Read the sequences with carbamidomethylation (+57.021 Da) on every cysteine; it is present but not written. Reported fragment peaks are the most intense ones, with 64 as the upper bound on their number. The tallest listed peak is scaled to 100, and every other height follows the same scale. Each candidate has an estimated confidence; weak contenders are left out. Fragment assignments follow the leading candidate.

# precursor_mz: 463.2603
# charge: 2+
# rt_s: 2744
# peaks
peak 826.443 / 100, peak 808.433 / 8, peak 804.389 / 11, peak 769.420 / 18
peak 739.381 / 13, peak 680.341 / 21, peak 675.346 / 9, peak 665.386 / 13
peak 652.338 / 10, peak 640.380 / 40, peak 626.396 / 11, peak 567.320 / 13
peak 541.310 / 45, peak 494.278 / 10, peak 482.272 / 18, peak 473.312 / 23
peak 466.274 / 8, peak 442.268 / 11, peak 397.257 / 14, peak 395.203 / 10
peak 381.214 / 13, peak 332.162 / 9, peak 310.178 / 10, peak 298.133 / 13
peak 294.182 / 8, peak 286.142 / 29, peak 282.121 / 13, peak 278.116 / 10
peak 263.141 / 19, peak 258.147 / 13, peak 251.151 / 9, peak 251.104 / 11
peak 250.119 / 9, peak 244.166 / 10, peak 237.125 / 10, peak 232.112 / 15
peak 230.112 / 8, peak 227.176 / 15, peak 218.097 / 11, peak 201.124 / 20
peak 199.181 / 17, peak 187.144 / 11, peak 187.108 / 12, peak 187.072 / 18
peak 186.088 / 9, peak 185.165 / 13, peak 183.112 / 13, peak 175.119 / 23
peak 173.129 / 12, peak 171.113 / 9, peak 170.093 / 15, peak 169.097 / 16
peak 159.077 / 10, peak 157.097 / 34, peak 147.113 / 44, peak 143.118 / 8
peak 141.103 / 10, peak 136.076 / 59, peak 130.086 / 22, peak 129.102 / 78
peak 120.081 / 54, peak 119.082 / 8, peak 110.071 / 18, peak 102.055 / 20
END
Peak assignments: 147.113 [y1 +K]; 397.257 [y3 +HL]; 541.310 [y5 +GS]; 640.380 [y6 +V]; 769.420 [y7 +E]; 826.443 [y8 +G]; 157.097 [b2 +VG]; 286.142 [b3 +E]; 130.086 [y1-NH3]; 466.274 [y4-H2O]; 808.433 [y8-H2O]; 129.102 [a2]; 258.147 [a3]; 282.121 [internal GSH]; 395.203 [internal GSHL]; 102.055 [immonium E]; 110.071 [immonium H]
Likeliest peptide: VGEVGSHLK
How sure: almost certain
Alternatives: none
Chemical formula: C40H68N12O13
Theoretical neutral mass: 924.5029 Da
Error: +3.4 ppm
Matched intensity: 43%
Backbone bonds with an ion: 6 of 8

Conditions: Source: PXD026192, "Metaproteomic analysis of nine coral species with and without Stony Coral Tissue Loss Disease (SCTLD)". The sample: organism: Diploria labyrinthiformis; material: coral nubbin (tissue with skeleton). Digestion enzyme: trypsin. The experiment used Orbitrap Fusion Lumos as its mass spectrometer.